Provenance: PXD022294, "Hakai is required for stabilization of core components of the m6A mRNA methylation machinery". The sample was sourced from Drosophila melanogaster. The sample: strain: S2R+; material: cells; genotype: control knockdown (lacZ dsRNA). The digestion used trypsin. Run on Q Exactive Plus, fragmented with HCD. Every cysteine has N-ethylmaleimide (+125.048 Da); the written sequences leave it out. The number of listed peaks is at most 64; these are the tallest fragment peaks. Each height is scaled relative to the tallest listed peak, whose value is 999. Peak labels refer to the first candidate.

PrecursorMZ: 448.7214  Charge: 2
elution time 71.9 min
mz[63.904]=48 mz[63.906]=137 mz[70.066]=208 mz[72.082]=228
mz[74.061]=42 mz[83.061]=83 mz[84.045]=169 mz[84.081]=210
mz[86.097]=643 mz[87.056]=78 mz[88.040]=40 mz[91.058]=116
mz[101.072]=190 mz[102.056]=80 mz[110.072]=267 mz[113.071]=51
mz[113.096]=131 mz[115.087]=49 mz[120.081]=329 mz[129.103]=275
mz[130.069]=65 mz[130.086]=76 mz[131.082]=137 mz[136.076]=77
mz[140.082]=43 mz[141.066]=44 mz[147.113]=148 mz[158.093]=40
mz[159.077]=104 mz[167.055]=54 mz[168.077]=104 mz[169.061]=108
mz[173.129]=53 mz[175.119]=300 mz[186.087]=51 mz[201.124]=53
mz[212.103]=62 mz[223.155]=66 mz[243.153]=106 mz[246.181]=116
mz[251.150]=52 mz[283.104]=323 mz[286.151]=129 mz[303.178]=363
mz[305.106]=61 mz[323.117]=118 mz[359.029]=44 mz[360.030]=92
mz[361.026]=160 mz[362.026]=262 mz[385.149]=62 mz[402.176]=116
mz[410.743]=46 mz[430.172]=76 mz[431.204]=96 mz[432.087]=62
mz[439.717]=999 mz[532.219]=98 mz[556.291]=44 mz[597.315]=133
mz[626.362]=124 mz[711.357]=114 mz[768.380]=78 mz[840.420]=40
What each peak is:
y1 +R	175.119
y2 +Q	303.178
y4 +FF	597.315
y5 +N	711.357
y6 +G	768.380
b2 +QG	186.087
y2-NH3	286.151
b2-H2O	168.077
b2-NH3	169.061
b3-NH3	283.104
b4-NH3	430.172
a1	101.072
a2	158.093
precursor-H2O++	439.717
Q-NH3 immonium	84.045
N immonium	87.056
F immonium	120.081
Sequence: QGNFFQR
P(correct): 99%
Other contenders: none in contention
Modified residues: none
Precursor mass error: -2.0 ppm
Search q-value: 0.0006
Source protein: Eukaryotic translation initiation factor 3 subunit C (eIF3c, A1ZAX1)
Residues: 844-850
Protein's organism: Drosophila melanogaster
Observed mass: 895.428 Da
Stretches of unproven order: none